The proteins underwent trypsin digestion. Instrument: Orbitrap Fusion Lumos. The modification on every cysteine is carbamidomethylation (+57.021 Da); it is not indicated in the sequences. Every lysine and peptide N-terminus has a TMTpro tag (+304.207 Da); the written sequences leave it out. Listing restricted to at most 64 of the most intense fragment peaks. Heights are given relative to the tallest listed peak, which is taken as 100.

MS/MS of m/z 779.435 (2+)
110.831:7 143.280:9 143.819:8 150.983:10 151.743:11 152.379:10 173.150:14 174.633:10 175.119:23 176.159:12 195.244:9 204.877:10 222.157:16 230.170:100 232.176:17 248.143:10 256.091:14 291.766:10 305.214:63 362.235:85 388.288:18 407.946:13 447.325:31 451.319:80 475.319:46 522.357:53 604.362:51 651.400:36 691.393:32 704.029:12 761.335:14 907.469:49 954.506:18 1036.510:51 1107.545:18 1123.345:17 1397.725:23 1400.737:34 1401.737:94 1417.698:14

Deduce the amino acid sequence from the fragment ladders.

The neutral mass calculated from the precursor m/z 779.435 and charge 2+ is 1556.855 Da.

y ions read from the C-terminal end; the starting point is water plus a proton (19.018):
y1 451.319: +432.301 = K(+304.21)
y2 522.357: +71.038 = A
y3 651.400: +129.043 = E
y? 954.506: +303.106 = a stretch of undetermined residues
The whole peptide (MH+) lies 603.36 above the last y ion, matching a gap, perhaps L/I + W, after taking off the terminal +304.21

b ladder as read from the N-terminus, with a proton (1.007) as the base:
b1 362.235: +361.228 = G with the terminal +304.21
b2 475.319: +113.084 = L/I
b3 604.362: +129.043 = E
b4 691.393: +87.031 = S
b6 907.469: +216.076 = a gap, perhaps D + T, or E + S
b7 1036.510: +129.041 = E
b8 1107.545: +71.035 = A
Delta (MH+ - H2O - last b): 432.31 = K(+304.21)

Reading, N- to C-terminus: GLES[216.076]EAK (unresolved stretches are given as masses). L stands for leucine or isoleucine, which have the same mass.

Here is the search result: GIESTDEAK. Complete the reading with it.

- TD: calculated 216.075, observed 216.076
Total: 1556.854 Da calculated, 1556.855 Da from the precursor.

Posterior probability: 99%
Annotated peaks: tag ion = 305.214, b1 = 362.235, a2 = 447.325, y1 = 451.319, b2 = 475.319, y2 = 522.357, b3 = 604.362, y3 = 651.400, b4 = 691.393, b6 = 907.469, y6 = 954.506, b7 = 1036.510, b8 = 1107.545